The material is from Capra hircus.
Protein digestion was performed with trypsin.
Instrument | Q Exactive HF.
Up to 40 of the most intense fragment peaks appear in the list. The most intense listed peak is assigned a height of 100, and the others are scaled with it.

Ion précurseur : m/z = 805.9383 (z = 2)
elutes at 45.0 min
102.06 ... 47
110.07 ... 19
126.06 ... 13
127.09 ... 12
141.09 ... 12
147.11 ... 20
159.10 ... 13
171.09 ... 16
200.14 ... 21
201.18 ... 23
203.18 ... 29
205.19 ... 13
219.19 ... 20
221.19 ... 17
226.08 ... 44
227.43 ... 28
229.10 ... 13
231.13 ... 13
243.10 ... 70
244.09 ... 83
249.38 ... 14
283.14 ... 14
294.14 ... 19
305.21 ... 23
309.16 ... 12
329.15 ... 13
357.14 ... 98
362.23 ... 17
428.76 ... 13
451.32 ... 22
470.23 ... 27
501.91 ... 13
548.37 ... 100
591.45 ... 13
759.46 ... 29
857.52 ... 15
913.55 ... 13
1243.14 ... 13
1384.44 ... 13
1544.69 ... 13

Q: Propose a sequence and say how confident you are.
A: [+42.0106]-AENLLDGPPNPK[+304.2054]
Confidence in the match: firm, 99%

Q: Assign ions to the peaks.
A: y2 (548.37), b3 (357.14), b2 (243.10), E immonium (102.06), y4 (759.46), b4 (470.23), y1 (451.32), a3 (329.15), y6 (913.55), internal-PPN (309.16)

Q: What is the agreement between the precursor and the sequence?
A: The calculated value is m/z 805.9382, and the resulting error is +0.1 ppm.

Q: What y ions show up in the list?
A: y1, y2, y4 and y6.

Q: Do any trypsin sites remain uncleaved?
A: Count: 0.

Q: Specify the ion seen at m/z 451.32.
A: Ion y1 is the peak at m/z 451.32: the last residue (K), charge 1+.